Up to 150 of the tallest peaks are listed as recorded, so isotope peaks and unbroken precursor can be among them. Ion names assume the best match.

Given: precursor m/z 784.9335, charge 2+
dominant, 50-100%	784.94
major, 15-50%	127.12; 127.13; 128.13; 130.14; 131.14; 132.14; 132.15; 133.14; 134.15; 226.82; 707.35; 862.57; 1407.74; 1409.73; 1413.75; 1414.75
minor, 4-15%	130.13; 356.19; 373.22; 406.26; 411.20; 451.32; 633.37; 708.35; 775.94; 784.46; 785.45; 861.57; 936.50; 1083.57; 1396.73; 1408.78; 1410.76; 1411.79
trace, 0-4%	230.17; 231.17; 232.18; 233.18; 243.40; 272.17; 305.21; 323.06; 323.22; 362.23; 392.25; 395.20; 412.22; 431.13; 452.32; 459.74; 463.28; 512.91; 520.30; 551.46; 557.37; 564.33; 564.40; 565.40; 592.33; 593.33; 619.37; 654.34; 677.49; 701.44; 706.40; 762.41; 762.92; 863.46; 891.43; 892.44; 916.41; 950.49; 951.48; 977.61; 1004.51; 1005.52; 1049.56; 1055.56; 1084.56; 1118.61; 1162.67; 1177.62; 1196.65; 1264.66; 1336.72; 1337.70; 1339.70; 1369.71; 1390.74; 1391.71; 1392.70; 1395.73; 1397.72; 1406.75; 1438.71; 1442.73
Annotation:
127.12,tag reporter
127.13,tag reporter
128.13,tag reporter
130.13,tag reporter
130.14,tag reporter
131.14,tag reporter
132.14,tag reporter
132.15,tag reporter
133.14,tag reporter
134.15,tag reporter
305.21,tag ion
356.19,y3-NH3+
373.22,y3+
392.25,b1+
520.30,b2+
619.37,b3+
633.37,y5+
706.40,b4+
762.41,y6+
863.46,y7+
936.50,b6+
950.49,y8+
1049.56,y9+
1055.56,a7+
1083.57,b7+
1177.62,y10+
1196.65,b8+
Hits:
- [TMTpro]-SQVSTEFIPTR (prob. 0.99)
Molecular formula: C63[13C]7H114N16[15N]2O22
Mass error: -0.4 ppm
Observed mass: 1567.852 Da
Probably co-isolated: [TMTpro]-TGEDPSLLK[TMTpro], 2+, precursor 784.46. Ions: y1+ 451.32, b2+ 463.28, y2+ 564.40, b3+ 592.33, y3+ 677.49, b4+ 707.35, y5+ 861.57, b6+ 891.43

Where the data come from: Digest: trypsin. The mass spectrometer was Orbitrap Fusion Lumos.